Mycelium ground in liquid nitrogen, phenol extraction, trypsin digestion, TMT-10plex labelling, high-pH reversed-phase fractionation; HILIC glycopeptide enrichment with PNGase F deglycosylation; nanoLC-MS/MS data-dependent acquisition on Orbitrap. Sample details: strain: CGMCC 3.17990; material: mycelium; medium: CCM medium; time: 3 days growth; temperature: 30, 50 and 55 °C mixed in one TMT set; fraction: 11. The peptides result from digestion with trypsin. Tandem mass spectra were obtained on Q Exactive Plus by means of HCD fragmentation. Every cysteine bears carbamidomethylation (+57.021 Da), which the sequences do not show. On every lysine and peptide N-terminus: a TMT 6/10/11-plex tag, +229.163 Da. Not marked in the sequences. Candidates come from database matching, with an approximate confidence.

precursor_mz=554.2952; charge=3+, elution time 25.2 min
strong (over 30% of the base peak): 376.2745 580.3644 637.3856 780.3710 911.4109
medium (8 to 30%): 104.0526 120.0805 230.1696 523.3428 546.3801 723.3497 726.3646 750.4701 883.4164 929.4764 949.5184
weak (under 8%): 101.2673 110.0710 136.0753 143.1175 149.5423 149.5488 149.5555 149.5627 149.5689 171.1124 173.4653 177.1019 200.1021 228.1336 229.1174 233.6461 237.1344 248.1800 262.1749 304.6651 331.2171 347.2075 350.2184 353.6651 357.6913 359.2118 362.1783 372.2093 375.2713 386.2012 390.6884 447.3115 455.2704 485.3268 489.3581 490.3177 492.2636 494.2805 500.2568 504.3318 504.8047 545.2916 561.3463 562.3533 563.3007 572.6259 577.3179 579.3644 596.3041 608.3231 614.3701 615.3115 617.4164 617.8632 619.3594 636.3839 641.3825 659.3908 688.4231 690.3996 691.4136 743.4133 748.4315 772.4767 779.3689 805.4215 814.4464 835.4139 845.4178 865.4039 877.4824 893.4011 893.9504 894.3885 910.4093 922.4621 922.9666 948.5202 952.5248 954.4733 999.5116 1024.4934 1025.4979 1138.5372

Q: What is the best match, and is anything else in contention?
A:
- TYNN[Deamidated]GMLGGFK [almost certain, 99%]

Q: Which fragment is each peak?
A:
immonium M 104.0526
immonium F 120.0805
immonium Y 136.0753
internal-LG-CO 143.1175
internal-LG 171.1124
internal-LGG 228.1336
whole tag 230.1696
y2 2+ 262.1749
b1 331.2171
y1 376.2745
b2 494.2805
y2 523.3428
y3-H2O 562.3533
y3 580.3644
b3 608.3231
y4 637.3856
b4 723.3497
y5 750.4701
b5 780.3710
a6 883.4164
b6-H2O 893.4011
b6-NH3 894.3885
b6 911.4109
b7 1024.4934
b7 13C 1025.4979
b9 1138.5372

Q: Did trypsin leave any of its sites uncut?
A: No site was missed.

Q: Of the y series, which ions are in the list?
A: y1, y2, y3, y4 and y5.

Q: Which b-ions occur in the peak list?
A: b1, b2, b3, b4, b5, b6, b7 and b9.